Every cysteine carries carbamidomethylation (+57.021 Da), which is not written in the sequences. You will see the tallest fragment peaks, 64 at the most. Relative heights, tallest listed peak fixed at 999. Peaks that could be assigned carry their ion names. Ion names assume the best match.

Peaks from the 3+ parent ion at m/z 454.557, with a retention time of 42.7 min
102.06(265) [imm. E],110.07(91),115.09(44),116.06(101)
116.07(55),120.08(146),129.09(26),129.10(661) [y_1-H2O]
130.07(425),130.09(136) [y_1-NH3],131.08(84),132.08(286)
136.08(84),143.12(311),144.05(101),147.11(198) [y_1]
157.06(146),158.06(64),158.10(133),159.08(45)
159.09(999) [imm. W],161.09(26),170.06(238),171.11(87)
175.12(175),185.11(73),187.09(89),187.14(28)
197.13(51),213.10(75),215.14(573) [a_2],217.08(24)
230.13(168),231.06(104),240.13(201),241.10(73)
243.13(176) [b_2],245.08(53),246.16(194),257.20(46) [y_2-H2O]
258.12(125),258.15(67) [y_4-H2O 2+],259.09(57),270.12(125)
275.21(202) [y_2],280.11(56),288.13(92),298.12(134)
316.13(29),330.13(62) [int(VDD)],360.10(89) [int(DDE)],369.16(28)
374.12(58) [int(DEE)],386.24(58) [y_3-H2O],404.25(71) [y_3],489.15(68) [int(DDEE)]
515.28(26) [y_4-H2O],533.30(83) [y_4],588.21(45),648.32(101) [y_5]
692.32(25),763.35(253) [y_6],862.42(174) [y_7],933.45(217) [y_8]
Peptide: LEWAVDDEEKK - 99%
Modifications: none | Formula: C60H92N14O22 | Monoisotopic mass: 1360.6511 Da | Share of listed intensity explained: 50% | Bond coverage: 9 of 10 | Precursor neutral mass: 1360.649 Da | Order not fixed by the main ion series: L1-E2

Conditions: Sample source (organism): Mus musculus. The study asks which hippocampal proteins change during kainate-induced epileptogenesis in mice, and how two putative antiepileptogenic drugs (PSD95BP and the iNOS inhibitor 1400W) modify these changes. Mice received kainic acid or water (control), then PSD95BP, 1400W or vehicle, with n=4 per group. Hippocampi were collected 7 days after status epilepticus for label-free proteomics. The enzyme used for digestion was trypsin. Measured on Q Exactive.